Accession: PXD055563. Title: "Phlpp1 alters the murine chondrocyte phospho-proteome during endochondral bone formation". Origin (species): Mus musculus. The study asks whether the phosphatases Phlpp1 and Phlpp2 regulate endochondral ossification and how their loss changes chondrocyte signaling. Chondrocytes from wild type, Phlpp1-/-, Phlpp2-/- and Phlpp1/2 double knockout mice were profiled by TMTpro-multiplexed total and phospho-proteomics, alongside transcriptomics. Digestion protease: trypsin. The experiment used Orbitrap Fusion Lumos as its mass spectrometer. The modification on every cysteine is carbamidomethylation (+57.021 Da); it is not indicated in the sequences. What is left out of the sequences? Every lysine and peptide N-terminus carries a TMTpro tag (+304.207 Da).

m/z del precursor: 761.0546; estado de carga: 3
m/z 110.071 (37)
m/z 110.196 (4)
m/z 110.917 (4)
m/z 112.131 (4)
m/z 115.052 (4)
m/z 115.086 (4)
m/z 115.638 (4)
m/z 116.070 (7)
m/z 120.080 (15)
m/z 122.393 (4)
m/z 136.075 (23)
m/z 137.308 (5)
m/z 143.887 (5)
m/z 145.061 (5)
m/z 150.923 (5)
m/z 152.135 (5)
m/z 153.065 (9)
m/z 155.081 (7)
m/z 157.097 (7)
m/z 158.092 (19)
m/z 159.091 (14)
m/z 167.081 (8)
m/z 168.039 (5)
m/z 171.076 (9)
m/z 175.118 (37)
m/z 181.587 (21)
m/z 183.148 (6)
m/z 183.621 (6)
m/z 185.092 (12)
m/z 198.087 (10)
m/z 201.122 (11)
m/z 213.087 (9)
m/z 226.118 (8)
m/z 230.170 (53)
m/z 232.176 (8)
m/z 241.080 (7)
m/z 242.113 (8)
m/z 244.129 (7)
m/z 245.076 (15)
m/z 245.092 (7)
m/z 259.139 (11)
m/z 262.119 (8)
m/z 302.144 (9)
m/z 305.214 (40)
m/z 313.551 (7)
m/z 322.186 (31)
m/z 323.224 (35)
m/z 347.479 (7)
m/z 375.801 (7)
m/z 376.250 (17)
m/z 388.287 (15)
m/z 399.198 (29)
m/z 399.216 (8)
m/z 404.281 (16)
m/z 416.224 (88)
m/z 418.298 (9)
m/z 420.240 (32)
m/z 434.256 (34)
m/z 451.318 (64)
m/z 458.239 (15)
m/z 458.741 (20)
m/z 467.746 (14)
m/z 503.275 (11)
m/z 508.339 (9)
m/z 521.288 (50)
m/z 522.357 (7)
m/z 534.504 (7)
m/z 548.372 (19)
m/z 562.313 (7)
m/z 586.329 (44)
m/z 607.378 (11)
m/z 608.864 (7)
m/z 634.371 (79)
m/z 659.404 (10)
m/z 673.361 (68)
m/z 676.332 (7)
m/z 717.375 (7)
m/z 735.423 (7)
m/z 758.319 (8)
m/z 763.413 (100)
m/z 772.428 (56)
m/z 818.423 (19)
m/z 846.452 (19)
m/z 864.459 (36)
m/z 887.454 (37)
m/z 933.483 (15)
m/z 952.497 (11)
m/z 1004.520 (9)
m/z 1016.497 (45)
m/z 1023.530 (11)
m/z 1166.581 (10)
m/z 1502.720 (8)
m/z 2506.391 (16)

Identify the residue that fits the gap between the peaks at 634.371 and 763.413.
Gap of 129.042 observed, consistent with residue mass 129.043 for glutamate (E).

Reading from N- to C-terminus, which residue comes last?
Arginine [R].

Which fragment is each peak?
m/z 175.118: y1
m/z 416.224: y4
m/z 586.329: y6
m/z 673.361: y7
m/z 772.428: y8
m/z 887.454: y9
m/z 1016.497: y10
m/z 434.256: b1
m/z 521.288: b2
m/z 634.371: b3
m/z 763.413: b4
m/z 864.459: b5
m/z 1166.581: b9
m/z 158.092: y1-NH3
m/z 302.144: y3-NH3
m/z 399.198: y4-NH3
m/z 503.275: b2-H2O
m/z 846.452: b5-H2O
m/z 933.483: b6-H2O
m/z 1004.520: b7-H2O
m/z 735.423: a4
m/z 145.061: internal SG
m/z 157.097: internal GV
m/z 167.081: internal PS-H2O
m/z 185.092: internal PS
m/z 201.122: internal SL
m/z 226.118: internal SGV-H2O
m/z 242.113: internal PSG
m/z 244.129: internal SGV
m/z 245.076: internal ED
m/z 305.214: intact tag

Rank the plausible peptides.
ESLETSASGVEDVSGLPSGR
Confidence: secure
Other possibilities: nothing close

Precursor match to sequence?
Theoretical m/z = 761.0541, thus error = +0.6 ppm.